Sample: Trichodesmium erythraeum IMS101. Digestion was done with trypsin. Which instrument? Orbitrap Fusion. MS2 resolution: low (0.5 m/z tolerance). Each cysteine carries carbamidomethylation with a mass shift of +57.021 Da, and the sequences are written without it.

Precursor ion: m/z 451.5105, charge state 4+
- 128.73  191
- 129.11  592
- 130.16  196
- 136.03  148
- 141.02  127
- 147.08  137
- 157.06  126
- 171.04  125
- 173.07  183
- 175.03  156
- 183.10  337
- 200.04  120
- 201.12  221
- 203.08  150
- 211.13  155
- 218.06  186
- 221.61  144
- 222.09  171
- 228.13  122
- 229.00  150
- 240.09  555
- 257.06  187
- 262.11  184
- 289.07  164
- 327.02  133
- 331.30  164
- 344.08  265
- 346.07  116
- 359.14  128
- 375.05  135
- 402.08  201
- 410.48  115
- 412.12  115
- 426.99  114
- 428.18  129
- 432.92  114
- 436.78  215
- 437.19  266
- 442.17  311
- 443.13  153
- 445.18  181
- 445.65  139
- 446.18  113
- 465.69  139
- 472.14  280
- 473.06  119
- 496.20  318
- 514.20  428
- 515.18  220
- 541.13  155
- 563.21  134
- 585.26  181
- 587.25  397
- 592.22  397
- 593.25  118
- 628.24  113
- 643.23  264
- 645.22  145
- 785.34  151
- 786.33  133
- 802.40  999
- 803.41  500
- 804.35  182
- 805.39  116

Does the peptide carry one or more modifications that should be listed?
No, nothing to report.

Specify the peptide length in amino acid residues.
16 residues long.

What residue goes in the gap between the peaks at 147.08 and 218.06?
Observed 70.98, residue mass 71.04, matched to alanine (A).

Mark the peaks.
147.08 -> y1 +K; 218.06 -> y2 +A; 331.30 -> y3 +L; 445.18 -> y4 +N; 592.22 -> y5 +F; 802.40 -> y7 +PI; 465.69 -> y8 2+ +K; 257.06 -> b2 +KQ; 344.08 -> b3 +S; 514.20 -> b5 +LG; 645.22 -> b6 +M; 437.19 -> b8 2+ +VE; 200.04 -> y2-H2O; 240.09 -> b2-NH3; 496.20 -> b5-H2O; 628.24 -> b6-NH3; 129.11 -> b2 2+ or y1-H2O; 229.00 -> a2 or b4 2+; 428.18 -> y4-NH3 or b8-H2O 2+; 593.25 -> y5 13C; 803.41 -> y7 13C

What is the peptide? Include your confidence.
KQSLGMVEKPIFNLAK [99%]

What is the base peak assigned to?
The ion y7 gives the peak at m/z 802.40; it corresponds to the last 7 residues (PIFNLAK), charge 1+.

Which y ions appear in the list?
y1, y2, y3, y4, y5, y7 and y8.